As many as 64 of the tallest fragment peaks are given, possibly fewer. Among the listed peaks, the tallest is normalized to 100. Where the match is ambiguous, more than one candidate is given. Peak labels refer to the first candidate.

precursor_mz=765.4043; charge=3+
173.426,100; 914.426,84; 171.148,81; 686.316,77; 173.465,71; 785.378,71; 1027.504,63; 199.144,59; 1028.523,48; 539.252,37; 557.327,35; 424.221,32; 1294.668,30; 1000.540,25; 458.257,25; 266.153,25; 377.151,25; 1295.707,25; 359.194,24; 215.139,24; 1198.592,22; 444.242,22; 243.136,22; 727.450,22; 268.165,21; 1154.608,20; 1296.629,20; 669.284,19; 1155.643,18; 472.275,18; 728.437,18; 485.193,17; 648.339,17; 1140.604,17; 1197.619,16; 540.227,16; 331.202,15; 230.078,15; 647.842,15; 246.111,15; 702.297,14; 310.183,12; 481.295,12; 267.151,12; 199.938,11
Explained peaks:
424.22: y3
539.25: y4
686.32: y5
785.38: y6
914.43: y7
1027.50: y8
1140.60: y9
1197.62: y10
1294.67: y11
647.84: y11 2+
199.14: b2
444.24: b5
557.33: b6
1000.54: b10
1154.61: b12
669.28: y5-NH3
171.15: a2
215.14: int IT
230.08: int DN
243.14: int LE
246.11: int TSG
268.17: int PGL
359.19: int TSGI
648.34: y11 2+ iso1
Best match: VVTSGIITDNPGLLEVFDNYK
Reliability: 99%
PTMs: none
Elemental formula: C104H164N24O34
Calculated mass: 2293.1842 Da
Mass error: +3.0 ppm
Matched intensity: 60%
Bonds covered: 12 of 20
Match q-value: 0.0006
Organism: Fusobacterium nucleatum
Precursor neutral mass: 2293.191 Da
Residues the ladder does not order: T3-G5, I7-N10, N19-K21

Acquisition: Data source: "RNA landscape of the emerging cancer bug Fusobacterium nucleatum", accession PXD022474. The biological source of the sample is Fusobacterium nucleatum subsp. nucleatum ATCC 23726. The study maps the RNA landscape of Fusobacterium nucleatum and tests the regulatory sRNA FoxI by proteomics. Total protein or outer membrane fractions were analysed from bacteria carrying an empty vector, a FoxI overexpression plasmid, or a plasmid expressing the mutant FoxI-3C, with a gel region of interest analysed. Sample details: strain: ATCC 23726. Proteins were digested with trypsin. These are HCD spectra acquired on Orbitrap Fusion.